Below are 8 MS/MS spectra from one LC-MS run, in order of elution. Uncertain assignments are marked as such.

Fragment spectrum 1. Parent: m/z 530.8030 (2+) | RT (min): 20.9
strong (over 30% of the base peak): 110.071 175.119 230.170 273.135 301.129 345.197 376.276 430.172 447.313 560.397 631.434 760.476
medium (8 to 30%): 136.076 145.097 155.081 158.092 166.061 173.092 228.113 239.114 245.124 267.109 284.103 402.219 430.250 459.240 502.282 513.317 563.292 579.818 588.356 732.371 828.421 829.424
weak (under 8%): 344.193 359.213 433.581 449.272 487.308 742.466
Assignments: -
Best match: no peptide assigned

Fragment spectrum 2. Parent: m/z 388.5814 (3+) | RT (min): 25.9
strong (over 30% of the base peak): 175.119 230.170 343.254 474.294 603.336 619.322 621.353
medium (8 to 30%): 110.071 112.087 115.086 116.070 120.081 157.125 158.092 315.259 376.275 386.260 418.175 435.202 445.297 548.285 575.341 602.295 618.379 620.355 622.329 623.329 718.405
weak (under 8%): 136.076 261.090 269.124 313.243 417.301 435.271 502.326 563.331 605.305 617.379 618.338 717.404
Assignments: -
Best match: not identified

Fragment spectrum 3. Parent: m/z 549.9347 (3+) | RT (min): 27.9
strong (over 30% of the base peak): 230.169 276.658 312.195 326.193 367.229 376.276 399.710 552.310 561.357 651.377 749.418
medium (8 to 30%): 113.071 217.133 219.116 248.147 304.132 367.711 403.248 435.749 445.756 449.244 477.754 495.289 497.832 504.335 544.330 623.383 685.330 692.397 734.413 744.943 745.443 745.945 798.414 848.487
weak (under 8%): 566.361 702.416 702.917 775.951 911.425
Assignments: -
Best match: no peptide assigned

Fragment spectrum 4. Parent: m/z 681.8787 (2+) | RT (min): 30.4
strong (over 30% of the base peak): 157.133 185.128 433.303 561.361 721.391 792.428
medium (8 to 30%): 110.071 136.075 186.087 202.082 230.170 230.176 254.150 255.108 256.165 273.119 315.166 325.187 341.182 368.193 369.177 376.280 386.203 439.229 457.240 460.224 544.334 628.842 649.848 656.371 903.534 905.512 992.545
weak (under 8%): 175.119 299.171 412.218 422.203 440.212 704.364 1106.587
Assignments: -
Best match: not identified

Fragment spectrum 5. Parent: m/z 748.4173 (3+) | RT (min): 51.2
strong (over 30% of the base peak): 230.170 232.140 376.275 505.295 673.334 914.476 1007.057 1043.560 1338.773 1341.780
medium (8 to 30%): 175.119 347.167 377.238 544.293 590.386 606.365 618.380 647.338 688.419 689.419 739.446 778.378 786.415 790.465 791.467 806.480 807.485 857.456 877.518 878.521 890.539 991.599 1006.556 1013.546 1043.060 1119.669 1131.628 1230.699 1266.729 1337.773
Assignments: -
Best match: unknown
Seems to contain ions of: [+229.1629]-FQIATVTEK[+229.1629] (2+), giving y1 at 376.28 | b2 at 505.30 | y3 at 606.37 | b3 at 618.38 | b4 at 689.42 | b5 at 790.47 | y5 at 806.48 | y6 at 877.52

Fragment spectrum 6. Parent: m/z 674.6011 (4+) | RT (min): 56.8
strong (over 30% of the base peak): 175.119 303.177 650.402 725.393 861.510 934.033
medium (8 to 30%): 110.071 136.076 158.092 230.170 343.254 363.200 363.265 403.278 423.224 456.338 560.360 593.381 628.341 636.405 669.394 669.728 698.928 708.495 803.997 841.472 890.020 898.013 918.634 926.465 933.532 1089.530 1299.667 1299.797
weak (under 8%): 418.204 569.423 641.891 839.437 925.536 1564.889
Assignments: -
Best match: unassigned

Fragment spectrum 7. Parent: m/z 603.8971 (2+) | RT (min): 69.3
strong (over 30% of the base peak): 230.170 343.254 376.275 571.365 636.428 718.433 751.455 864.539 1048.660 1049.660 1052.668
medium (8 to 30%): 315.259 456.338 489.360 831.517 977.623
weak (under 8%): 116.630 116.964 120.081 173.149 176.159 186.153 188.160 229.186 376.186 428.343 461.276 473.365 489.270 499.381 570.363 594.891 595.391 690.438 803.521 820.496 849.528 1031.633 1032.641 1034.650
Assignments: -
Best match: no confident match

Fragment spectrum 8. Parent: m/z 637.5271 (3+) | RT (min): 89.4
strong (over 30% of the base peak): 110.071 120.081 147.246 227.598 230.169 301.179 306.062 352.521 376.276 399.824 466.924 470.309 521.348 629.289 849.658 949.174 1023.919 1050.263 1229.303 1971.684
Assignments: -
Best match: unassigned

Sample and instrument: The analysed material came from Mus musculus. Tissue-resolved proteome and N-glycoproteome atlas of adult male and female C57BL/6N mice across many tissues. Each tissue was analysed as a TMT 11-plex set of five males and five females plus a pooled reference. The sample: strain: C57BL/6N; sex: male and female mixed in TMT set. The digestion used trypsin. Fragment spectra were generated by HCD and measured on Orbitrap Exploris 240.